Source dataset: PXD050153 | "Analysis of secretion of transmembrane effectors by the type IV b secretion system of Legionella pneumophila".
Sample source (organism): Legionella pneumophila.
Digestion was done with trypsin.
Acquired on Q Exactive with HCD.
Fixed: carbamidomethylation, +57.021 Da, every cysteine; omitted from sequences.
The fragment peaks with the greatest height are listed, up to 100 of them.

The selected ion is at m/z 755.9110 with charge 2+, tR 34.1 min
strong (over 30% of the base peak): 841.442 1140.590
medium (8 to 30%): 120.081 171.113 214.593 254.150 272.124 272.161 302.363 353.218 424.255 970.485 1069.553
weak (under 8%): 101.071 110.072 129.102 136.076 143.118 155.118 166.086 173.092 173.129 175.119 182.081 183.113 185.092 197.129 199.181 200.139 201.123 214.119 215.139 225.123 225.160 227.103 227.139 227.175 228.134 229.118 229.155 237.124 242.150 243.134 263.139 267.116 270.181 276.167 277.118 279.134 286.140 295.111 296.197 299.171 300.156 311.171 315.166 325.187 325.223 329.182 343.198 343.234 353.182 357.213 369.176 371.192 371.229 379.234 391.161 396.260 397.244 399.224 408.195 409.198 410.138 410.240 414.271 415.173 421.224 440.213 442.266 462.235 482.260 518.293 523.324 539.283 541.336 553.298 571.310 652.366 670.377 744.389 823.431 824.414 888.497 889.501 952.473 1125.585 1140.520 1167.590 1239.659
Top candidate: GLTVAVEPPELETR
Reliability: confident
PTMs: none; Formula: C66H111N17O23; Calculated monoisotopic mass: 1509.8039 Da; Explained intensity: 63%; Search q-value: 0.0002; Organism: Legionella pneumophila; Neutral mass: 1509.807 Da; Peptide ends: one end was not made by the enzyme; Order not fixed by the main ion series: G1-L2, P9-E10, L11-E12
What each peak is: 175.119 is y1, 276.167 is y2, 518.293 is y4, 744.389 is y6, 841.442 is y7, 421.224 is y7²⁺, 970.485 is y8, 1069.553 is y9, 1140.590 is y10, 1239.659 is y11, 171.113 is b2, 272.161 is b3, 371.229 is b4, 442.266 is b5, 541.336 is b6, 670.377 is b7, 823.431 is y7-H2O, 824.414 is y7-NH3, 952.473 is y8-H2O, 254.150 is b3-H2O, 353.218 is b4-H2O, 424.255 is b5-H2O, 523.324 is b6-H2O, 652.366 is b7-H2O, 143.118 is a2, 343.234 is a4, 414.271 is a5, 173.129 is internal TV-CO, 183.113 is internal TV-H2O, 197.129 is internal LT-H2O, 201.123 is internal TV, 215.139 is internal LT, 225.123 is internal EL-H2O, 227.103 is internal EP, 229.118 is internal VE, 243.134 is internal EL, 270.181 is internal VAV, 300.156 is internal AVE, 399.224 is internal VAVE